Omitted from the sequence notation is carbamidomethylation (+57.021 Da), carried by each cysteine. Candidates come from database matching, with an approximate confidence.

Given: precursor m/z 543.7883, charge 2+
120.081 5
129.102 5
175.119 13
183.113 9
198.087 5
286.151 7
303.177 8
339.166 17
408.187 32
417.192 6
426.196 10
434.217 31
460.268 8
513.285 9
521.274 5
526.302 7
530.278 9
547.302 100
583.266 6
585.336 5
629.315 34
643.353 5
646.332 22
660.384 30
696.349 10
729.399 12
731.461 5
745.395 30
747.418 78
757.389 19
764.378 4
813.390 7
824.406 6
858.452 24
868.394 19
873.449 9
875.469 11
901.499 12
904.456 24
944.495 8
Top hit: AAAQVADVWR
Chance of being right: 0.99
Other candidates: none
Formula: C48H75N15O14
Mass error: +0.2 ppm
Cleavages seen: 6 of 9
Protein: Uncharacterized protein (PPAR00522_LOCUS15713, A0A7S0V7U5)
Observed mass: 1085.562 Da
Fragment ions:
- y1, 175.119
- y3, 460.268
- y5, 646.332
- y6, 745.395
- y7, 873.449
- y8, 944.495

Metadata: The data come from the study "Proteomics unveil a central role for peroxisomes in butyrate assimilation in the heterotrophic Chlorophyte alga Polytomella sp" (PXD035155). The sample material stems from Polytomella sp. SAG 198.80. Conditions of this sample: strain: SAG 198.80; material: cells; medium: HBP medium with butyrate (1 gC/L); time: exponential growth phase. The protease used was trypsin. Spectra from Q Exactive HF.